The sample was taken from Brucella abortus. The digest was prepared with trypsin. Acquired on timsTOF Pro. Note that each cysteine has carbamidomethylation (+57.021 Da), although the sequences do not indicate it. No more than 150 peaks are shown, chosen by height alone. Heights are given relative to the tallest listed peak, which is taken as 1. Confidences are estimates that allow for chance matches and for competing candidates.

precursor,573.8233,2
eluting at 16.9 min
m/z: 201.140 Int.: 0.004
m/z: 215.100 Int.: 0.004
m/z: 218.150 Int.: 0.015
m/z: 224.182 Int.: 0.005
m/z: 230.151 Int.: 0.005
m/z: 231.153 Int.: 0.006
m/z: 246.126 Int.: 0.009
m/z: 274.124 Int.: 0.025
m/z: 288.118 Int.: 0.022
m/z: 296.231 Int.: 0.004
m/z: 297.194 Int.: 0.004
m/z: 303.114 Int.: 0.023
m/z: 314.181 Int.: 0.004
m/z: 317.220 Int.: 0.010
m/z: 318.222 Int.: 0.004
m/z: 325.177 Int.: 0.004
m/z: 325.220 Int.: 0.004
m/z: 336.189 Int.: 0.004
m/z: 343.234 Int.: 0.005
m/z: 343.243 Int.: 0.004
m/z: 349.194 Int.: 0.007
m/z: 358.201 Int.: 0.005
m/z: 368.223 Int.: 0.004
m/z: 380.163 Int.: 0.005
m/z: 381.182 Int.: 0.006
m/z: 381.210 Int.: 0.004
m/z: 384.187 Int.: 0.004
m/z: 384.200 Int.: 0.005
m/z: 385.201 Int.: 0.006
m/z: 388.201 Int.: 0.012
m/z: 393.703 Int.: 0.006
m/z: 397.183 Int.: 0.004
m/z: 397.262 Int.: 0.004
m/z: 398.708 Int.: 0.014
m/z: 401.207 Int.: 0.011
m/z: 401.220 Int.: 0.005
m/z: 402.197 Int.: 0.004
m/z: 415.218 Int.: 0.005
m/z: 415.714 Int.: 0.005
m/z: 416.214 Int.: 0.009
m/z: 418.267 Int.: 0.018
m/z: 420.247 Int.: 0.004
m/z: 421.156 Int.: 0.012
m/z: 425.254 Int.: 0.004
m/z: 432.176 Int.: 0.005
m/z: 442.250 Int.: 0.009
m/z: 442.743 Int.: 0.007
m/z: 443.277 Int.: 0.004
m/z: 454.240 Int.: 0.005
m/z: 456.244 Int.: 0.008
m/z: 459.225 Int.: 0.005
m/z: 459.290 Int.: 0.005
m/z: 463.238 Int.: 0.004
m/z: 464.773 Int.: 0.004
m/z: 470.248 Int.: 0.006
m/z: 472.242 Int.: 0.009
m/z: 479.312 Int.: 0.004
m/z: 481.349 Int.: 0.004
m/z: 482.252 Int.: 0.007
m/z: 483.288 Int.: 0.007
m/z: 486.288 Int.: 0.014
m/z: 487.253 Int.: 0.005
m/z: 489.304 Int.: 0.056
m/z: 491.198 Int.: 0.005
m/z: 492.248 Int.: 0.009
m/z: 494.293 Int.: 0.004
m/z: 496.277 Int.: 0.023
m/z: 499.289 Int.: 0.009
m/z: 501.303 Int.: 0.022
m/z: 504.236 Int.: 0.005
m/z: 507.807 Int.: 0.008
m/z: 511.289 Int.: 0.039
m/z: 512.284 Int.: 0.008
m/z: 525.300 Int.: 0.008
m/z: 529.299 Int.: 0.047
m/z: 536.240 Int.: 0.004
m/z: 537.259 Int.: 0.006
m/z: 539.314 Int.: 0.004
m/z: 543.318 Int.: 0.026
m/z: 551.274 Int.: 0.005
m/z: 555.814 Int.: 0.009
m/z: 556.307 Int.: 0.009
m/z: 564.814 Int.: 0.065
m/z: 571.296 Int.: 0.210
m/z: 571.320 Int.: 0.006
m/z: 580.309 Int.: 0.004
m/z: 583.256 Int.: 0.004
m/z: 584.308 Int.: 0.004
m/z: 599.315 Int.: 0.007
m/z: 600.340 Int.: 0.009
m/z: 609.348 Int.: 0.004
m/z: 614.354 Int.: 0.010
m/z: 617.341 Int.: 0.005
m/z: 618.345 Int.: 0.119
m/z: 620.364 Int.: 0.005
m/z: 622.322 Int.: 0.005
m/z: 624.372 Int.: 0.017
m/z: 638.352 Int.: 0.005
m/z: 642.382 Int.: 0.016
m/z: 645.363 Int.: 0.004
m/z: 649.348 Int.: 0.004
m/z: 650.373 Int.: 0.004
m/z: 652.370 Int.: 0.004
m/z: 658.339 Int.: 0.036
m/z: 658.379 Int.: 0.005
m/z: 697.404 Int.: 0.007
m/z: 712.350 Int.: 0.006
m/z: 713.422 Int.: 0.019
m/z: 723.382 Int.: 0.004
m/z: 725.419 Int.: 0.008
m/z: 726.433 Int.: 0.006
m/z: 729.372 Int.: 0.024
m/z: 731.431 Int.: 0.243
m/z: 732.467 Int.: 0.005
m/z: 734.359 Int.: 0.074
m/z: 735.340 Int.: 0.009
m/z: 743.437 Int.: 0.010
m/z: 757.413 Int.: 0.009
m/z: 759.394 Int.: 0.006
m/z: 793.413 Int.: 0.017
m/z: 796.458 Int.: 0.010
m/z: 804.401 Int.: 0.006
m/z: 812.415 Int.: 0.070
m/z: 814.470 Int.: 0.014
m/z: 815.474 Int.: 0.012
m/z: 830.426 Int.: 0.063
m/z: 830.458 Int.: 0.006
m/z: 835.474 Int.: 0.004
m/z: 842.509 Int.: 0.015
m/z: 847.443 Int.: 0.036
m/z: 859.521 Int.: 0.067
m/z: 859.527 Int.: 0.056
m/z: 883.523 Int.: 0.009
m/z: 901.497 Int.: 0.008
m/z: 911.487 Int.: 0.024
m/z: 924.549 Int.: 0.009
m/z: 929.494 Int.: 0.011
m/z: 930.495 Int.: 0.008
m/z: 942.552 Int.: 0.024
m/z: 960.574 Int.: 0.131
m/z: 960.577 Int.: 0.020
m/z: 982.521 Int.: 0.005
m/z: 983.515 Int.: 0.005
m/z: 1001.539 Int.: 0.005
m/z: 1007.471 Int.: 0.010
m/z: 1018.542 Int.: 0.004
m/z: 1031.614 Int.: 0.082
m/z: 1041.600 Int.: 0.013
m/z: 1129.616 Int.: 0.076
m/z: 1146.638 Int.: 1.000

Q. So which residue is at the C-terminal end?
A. K, that is, lysine.

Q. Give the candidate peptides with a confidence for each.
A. DATKLEATVAK
Probability: 99%

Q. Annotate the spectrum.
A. {"218.150": "y2", "317.220": "y3", "418.267": "y4", "489.304": "y5", "618.345": "y6", "731.431": "y7", "859.527": "y8", "960.574": "y9", "1031.614": "y10", "288.118": "b3", "416.214": "b4", "529.299": "b5", "658.339": "b6", "729.372": "b7", "830.426": "b8", "415.714": "b8 2+", "929.494": "b9", "600.340": "y6-H2O", "713.422": "y7-H2O", "511.289": "b5-H2O", "712.350": "b7-NH3", "812.415": "b8-H2O", "911.487": "b9-H2O", "456.244": "b9-H2O 2+", "982.521": "b10-H2O", "501.303": "a5", "901.497": "a9", "564.814": "precursor-H2O 2+", "1146.638": "precursor", "230.151": "internal-TK", "343.234": "internal-TKL", "401.207": "internal-EATV", "415.218": "internal-LEAT", "318.222": "y3 isotope", "930.495": "b9 isotope", "983.515": "b10-H2O isotope"}

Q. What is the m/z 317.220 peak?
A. It is y3 at m/z 317.220: the last 3 residues (VAK), charge 1+.